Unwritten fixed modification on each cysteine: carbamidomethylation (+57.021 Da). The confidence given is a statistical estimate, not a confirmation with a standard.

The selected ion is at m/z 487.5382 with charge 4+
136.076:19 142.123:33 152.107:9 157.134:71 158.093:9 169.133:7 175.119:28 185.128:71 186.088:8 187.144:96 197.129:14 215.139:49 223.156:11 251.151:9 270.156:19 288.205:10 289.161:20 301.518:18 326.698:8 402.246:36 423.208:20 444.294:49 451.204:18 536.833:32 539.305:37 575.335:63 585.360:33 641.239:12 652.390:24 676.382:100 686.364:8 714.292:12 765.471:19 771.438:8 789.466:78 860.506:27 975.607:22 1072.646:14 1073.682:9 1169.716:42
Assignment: ITIANAGHPPPILLHLGGR (0.99)
Modified residues: none; Chemical formula: C89H147N27O22; Monoisotopic mass: 1946.1214 Da; Mass error: +1.2 ppm; Intensity explained: 56%; Backbone bonds with an ion: 10 of 18; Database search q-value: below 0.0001; Protein match: SpoIIE family protein phosphatase (OGH68_23625, A0ABY6IDY9); Protein positions: 386-404; Species: Streptomyces peucetius; Residues the ladder does not order: I1-T2, I3-H8, P11-I12
Fragment ions: 187.144 -> a2, 157.134 -> IA-CO internal, 185.128 -> IA internal, 215.139 -> b2, 1169.716 -> y11, 539.305 -> y5, 402.246 -> y4, 585.360 -> y11^2, 536.833 -> y10^2, 175.119 -> y1, 652.390 -> y6, 975.607 -> y9, 289.161 -> y3, 270.156 -> y5^2, 765.471 -> y7, 197.129 -> b2-H2O, 223.156 -> LH-CO internal, 158.093 -> y1-NH3, 251.151 -> LH internal, 186.088 -> AN internal, 326.698 -> y6^2

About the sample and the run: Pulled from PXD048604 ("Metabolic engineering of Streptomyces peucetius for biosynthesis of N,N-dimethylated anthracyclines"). The sample was obtained from Streptomyces peucetius subsp. caesius. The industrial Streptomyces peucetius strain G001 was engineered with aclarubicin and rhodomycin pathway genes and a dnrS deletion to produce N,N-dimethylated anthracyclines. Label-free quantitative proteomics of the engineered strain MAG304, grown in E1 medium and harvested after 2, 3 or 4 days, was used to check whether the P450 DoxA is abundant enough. Protein digestion was performed with trypsin. Acquired on Q Exactive HF with HCD.